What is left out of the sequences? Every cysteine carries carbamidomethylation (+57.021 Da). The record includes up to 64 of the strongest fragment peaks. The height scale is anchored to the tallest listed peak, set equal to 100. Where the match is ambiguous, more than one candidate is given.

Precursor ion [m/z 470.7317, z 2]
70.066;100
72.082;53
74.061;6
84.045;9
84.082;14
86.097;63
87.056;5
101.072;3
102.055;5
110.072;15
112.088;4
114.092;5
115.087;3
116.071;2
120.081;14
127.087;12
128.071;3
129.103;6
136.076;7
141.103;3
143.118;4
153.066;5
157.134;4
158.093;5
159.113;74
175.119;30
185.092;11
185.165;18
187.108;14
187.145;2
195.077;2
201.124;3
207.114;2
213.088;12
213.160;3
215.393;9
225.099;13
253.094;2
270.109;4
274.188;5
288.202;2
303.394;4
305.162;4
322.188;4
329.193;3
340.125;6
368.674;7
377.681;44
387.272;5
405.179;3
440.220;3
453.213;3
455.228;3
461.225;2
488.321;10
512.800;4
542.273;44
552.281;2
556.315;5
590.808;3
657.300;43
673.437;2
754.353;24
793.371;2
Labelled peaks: 70.07 = P immonium; 159.11 = a2; 72.08 = V immonium; 377.68 = y6++; 542.27 = y4; 657.30 = y5; 175.12 = y1; 754.35 = y6; 187.11 = b2; 120.08 = F immonium; 213.09 = internal PD; 185.09 = internal PD-CO; 136.08 = Y immonium; 368.67 = y6-H2O++; 158.09 = y1-NH3; 322.19 = y2; 305.16 = y2-NH3; 270.11 = internal PDG; 112.09 = R-NH3 immonium
Proposed sequence: SVPDGYFR - 0.98
Mass error: +4.1 ppm; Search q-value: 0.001; Stretches of unproven order: S1-V2, G5-Y6

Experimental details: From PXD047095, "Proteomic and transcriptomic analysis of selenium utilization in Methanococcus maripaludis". The material is from Methanococcus maripaludis. Sample details: strain: JJ (DSM 2067); genome: CP026606; material: cells; medium: McSe medium. The peptides come from proteins digested with trypsin. Mass spectrometer Q Exactive, fragmentation HCD.